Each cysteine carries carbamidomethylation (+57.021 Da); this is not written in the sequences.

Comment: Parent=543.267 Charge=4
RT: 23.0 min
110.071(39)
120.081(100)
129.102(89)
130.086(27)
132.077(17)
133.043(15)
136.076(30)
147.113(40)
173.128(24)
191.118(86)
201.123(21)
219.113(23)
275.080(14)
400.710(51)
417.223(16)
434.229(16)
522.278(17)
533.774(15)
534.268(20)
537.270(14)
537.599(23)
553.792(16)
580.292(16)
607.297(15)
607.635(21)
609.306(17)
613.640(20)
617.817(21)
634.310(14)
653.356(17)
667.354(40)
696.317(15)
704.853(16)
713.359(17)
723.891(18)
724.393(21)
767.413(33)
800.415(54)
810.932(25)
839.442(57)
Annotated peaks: 147.113 y1 +K, 434.229 y4 +TGE, 553.792 y9++, 617.817 y10++ +Q, 667.354 y11++ +V, 723.891 y12++ +L, 767.413 y13++ +S, 810.932 y14++ +S, 839.442 y15++ +G, 219.113 b2 +AF, 129.102 y1-H2O, 130.086 y1-NH3, 609.306 y10-NH3++, 191.118 a2, 173.128 int(SL-CO), 201.123 int(SL), 275.080 int(NC), 110.071 imm H, 120.081 imm F, 133.043 imm C(cam), 724.393 y12++ 13C
Putative peptide: AFNCGSSLVQHERIHTGEK
Probability correct: 0.99
Runners-up: none found
Matched intensity: 64%; Bond coverage: 10 of 18; Observed mass: 2169.039 Da; Stretches of unproven order: A1-F2, N3-C4, H11-H15, T16-E18

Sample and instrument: Sample details: run type: standard. Dissociation method: HCD. Source: synthetic peptides.